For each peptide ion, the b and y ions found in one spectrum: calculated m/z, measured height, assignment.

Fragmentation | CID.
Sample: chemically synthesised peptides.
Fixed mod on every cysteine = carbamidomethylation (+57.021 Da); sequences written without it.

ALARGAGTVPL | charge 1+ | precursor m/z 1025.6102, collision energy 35
412.27 (75) [b(4)] 469.29 (17) [b(5)] 540.33 (8) [b(6)] 597.35 (12) [b(7)] 698.39 (25) [b(8)] 770.45 (12) [y(8)] 797.46 (100) [b(9)] 841.49 (38) [y(9)] 894.52 (92) [b(10)]

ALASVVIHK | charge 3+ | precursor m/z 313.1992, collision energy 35
185.13 (11) [b(2)] 341.72 (3) [y(6)++] 377.23 (100) [y(7)++] 397.26 (2) [y(3)] 433.78 (11) [y(8)++]

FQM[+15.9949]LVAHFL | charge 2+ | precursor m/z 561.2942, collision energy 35
244.14 (1) [y(4)++] 276.13 (45) [b(2)] 279.17 (18) [y(2)] 416.23 (23) [y(3)] 422.21 (24) [b(7)++] 423.17 (29) [b(3)] 423.73 (9) [y(7)++] 487.27 (80) [y(4)] 487.76 (25) [y(8)++] 495.75 (63) [b(8)++]
536.25 (26) [b(4)] 586.33 (41) [y(5)] 635.32 (31) [b(5)] 699.42 (37) [y(6)] 706.36 (8) [b(6)] 843.42 (39) [b(7)] 846.45 (100) [y(7)] 974.51 (2) [y(8)] 990.49 (2) [b(8)]

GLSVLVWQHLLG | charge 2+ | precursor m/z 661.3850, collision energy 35
439.27 (3) [y(4)] 470.30 (2) [b(5)] 510.78 (14) [b(9)++] 567.32 (35) [y(5)] 569.37 (6) [b(6)] 623.87 (100) [b(11)++] 753.40 (10) [y(6)] 755.45 (3) [b(7)] 852.47 (5) [y(7)] 883.50 (2) [b(8)]
965.56 (3) [y(8)] 1020.56 (4) [b(9)] 1133.65 (18) [b(10)]

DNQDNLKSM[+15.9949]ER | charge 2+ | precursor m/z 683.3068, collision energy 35
230.08 (7) [b(2)] 304.16 (5) [y(2)] 358.14 (4) [b(3)] 447.23 (11) [y(7)++] 451.20 (4) [y(3)] 458.21 (4) [b(8)++] 473.16 (12) [b(4)] 504.74 (7) [y(8)++] 538.23 (52) [y(4)] 568.77 (4) [y(9)++]
587.21 (29) [b(5)] 596.25 (4) [b(10)++] 625.79 (100) [y(10)++] 666.32 (77) [y(5)] 700.29 (16) [b(6)] 779.41 (18) [y(6)] 828.38 (5) [b(7)] 893.45 (20) [y(7)] 1008.48 (11) [y(8)] 1062.45 (4) [b(9)]
1191.49 (5) [b(10)]

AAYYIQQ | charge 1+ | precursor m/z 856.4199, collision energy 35
275.14 (17) [y(2)] 306.14 (4) [b(3)] 388.22 (16) [y(3)] 469.21 (35) [b(4)] 551.28 (13) [y(4)] 582.29 (87) [b(5)] 710.35 (100) [b(6)] 714.35 (29) [y(5)] 785.38 (11) [y(6)]

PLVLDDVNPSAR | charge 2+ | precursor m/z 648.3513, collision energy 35
211.14 (33) [b(2)] 310.21 (44) [b(3)] 423.30 (22) [b(4)] 430.24 (56) [y(4)] 493.75 (11) [y(9)++] 538.32 (33) [b(5)] 543.28 (67) [y(10)++] 544.28 (67) [y(5)] 599.82 (44) [y(11)++] 758.38 (44) [y(7)]
866.46 (22) [b(8)] 873.41 (89) [y(8)] 986.49 (100) [y(9)] 1085.56 (67) [y(10)]